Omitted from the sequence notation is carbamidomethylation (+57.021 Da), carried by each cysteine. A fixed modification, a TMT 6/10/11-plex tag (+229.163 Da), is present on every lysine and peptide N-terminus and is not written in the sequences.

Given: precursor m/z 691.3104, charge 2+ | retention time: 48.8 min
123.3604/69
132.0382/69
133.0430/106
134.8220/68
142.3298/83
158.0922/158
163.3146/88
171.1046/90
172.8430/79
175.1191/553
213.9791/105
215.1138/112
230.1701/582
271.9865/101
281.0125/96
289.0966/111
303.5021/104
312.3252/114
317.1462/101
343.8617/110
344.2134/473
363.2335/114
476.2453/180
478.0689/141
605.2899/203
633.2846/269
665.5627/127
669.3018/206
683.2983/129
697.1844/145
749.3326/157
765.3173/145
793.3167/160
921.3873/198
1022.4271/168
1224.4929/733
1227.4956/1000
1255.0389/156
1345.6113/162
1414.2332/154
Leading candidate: NCECQTQGR
How sure: very high, 99%
PTMs: only the fixed ones
Theoretical neutral mass: 1380.6077 Da
Matched intensity: 44%
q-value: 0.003
Measured neutral mass: 1380.606 Da
Explained peaks:
123.3604/69 ?
132.0382/69 ?
133.0430/106 Imm-C(cam)
134.8220/68 ?
142.3298/83 ?
158.0922/158 y1-NH3
163.3146/88 ?
171.1046/90 ?
172.8430/79 ?
175.1191/553 y1
213.9791/105 ?
215.1138/112 y2-NH3
230.1701/582 tag ion
271.9865/101 ?
281.0125/96 ?
289.0966/111 ?
303.5021/104 ?
312.3252/114 ?
317.1462/101 ?
343.8617/110 ?
344.2134/473 b1
363.2335/114 ?
476.2453/180 a2
478.0689/141 ?
605.2899/203 a3
633.2846/269 b3
665.5627/127 ?
669.3018/206 ?
683.2983/129 ?
697.1844/145 ?
749.3326/157 y6
765.3173/145 a4
793.3167/160 b4
921.3873/198 b5
1022.4271/168 b6
1224.4929/733 ?
1227.4956/1000 ?
1255.0389/156 ?
1345.6113/162 ?
1414.2332/154 ?

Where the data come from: Organism of origin: Homo sapiens. Digestion was done with trypsin. Which instrument and fragmentation? Q Exactive and HCD.